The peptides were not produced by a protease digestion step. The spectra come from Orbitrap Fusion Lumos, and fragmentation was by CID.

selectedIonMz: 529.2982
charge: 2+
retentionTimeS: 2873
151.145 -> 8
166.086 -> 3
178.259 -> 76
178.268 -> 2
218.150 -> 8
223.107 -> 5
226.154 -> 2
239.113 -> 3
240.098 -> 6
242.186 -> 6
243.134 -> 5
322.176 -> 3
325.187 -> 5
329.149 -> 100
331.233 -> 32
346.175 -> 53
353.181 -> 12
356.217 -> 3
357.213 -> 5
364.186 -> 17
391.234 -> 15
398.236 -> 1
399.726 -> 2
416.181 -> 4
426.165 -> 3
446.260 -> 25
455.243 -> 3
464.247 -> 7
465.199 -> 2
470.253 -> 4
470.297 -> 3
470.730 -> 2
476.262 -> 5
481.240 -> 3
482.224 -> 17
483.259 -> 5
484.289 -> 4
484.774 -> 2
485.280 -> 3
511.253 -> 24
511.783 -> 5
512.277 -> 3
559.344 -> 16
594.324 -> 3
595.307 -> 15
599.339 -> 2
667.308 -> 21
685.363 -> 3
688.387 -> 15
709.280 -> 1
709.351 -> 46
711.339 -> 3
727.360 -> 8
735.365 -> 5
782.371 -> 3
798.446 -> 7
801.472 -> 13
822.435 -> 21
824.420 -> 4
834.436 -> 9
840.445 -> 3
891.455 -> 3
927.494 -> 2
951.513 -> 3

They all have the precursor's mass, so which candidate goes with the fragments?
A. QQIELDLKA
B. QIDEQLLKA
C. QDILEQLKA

Answer: A
Matched b and y ions per candidate: 9 for A, 5 for B and 6 for C.

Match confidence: 99%
What each peak is:
m/z 218.150: y2+ +KA
m/z 331.233: y3+ +L
m/z 446.260: y4+ +D
m/z 559.344: y5+ +L
m/z 688.387: y6+ +E
m/z 801.472: y7+ +I
m/z 727.360: b6+
m/z 840.445: b7+ +L
m/z 484.774: b8++ +K
m/z 239.113: b2-H2O+
m/z 240.098: b2-NH3+
m/z 353.181: b3-NH3+
m/z 481.240: b4-H2O+
m/z 482.224: b4-NH3+
m/z 594.324: b5-H2O+
m/z 595.307: b5-NH3+
m/z 709.351: b6-H2O+
m/z 822.435: b7-H2O+
m/z 951.513: b8-NH3+
m/z 476.262: b8-NH3++
m/z 356.217: int(IEL)
m/z 357.213: int(DLK)
m/z 470.297: int(LDLK)
m/z 485.280: b8++ isotope
Likely also present: KTQDYVVGF, 2+, precursor 528.77. Ions: y1+ 166.086, y2+ 223.107, y3+ 322.176, b6+ 735.365, b7+ 834.436, b8+ 891.455